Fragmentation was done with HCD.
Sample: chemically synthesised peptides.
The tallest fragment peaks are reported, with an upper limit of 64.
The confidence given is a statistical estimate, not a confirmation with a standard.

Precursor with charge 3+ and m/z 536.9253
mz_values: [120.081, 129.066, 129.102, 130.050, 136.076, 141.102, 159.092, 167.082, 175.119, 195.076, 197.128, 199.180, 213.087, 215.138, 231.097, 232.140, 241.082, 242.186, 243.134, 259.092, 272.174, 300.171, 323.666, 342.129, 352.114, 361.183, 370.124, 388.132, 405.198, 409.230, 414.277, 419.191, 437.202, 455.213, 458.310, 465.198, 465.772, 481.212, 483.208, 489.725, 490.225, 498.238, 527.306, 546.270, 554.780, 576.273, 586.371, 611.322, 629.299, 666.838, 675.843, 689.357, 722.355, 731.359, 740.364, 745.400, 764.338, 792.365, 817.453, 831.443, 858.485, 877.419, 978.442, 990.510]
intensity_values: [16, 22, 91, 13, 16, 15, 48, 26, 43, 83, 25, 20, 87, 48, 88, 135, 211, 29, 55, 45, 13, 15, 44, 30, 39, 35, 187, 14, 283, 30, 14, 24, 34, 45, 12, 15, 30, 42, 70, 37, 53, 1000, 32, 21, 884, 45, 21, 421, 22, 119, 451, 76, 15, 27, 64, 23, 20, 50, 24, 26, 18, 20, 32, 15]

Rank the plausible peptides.
EEELLWYREEGR
Confidence: 99%

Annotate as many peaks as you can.
136.076 is immonium Y; 159.092 is immonium W; 175.119 is y1; 215.138 is int(EL-CO); 231.097 is a2; 232.140 is y2; 241.082 is b2-H2O; 243.134 is int(EL); 259.092 is b2; 272.174 is int(LW-CO); 300.171 is int(LW); 323.666 is y5(2+); 361.183 is y3; 370.124 is b3-H2O; 388.132 is b3; 405.198 is y6(2+); 483.208 is b4-H2O; 489.725 is y7-NH3(2+); 490.225 is y4; 498.238 is y7(2+); 546.270 is y8-NH3(2+); 554.780 is y8(2+); 611.322 is y9(2+); 629.299 is y5-NH3; 666.838 is y10-H2O(2+); 675.843 is y10(2+); 731.359 is y11-H2O(2+); 740.364 is y11(2+); 792.365 is y6-NH3; 978.442 is y7-NH3

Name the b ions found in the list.
b2 and b3.

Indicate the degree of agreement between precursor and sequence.
The error is -2.4 ppm relative to the theoretical m/z of 536.9266.

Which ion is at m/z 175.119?
The signal at m/z 175.119 corresponds to y1, namely the last residue (R), charge 1+.